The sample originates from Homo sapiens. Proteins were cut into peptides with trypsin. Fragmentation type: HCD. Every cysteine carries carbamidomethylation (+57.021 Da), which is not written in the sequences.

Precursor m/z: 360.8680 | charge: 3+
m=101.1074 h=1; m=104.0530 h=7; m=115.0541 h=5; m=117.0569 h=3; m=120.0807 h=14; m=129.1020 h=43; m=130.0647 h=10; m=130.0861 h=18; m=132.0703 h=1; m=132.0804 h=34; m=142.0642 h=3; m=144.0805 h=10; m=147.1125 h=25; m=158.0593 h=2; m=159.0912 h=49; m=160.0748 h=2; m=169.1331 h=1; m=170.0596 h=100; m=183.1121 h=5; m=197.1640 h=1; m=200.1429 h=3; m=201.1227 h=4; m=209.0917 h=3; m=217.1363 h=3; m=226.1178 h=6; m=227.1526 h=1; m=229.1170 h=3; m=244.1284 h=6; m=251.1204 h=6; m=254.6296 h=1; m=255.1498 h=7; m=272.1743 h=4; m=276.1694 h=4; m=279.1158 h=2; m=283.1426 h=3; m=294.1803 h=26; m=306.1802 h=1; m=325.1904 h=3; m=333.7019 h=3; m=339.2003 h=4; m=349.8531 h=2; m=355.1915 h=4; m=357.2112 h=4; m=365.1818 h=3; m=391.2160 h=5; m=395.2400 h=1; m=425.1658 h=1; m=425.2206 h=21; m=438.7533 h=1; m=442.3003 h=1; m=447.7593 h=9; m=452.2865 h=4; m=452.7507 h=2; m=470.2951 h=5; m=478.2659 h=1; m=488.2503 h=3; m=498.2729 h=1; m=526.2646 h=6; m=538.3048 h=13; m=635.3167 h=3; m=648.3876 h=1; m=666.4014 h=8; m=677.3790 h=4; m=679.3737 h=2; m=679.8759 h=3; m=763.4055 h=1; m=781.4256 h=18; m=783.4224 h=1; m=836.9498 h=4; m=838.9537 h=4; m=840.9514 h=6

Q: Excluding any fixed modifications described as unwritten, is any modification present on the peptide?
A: No, nothing to report.

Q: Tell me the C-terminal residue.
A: The residue is lysine (K).

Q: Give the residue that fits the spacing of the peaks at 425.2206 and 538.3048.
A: It works out to 113.0842, which fits leucine or isoleucine (L/I) (residue mass 113.0841).

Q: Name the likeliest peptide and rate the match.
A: WLDKLMFK - 0.99

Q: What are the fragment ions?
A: immonium W (159.0912), y1-H2O (129.1020), y2 (294.1803), y1 (147.1125), y3 (425.2206), y6 (781.4256), y1-NH3 (130.0861), immonium F (120.0807), y4 (538.3048), y7++ (447.7593), y5 (666.4014), immonium M (104.0530), b4-NH3 (526.2646), internal MF-CO (251.1204), internal DK (244.1284), y6++ (391.2160), internal LDKL (470.2951), a2 (272.1743), prec-NH3+++ (355.1915), y2-H2O (276.1694), internal LD-CO (201.1227), internal LDK (357.2112), y5-NH3++ (325.1904), internal DKLM (488.2503), y5++ (333.7019), internal LD (229.1170), internal MF (279.1158), y7-H2O++ (438.7533), immonium K (101.1074)

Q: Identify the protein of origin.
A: Elongator complex protein 1 (ELP1, O95163), residues 732 to 739.

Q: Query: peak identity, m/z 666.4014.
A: Peak m/z 666.4014 -> y5: the last 5 residues (KLMFK), charge 1+.

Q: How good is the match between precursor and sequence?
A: The calculated m/z comes out at 360.8685, for an error of -1.5 ppm.

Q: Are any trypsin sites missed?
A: Cleavage was missed after K4, for a total of 1.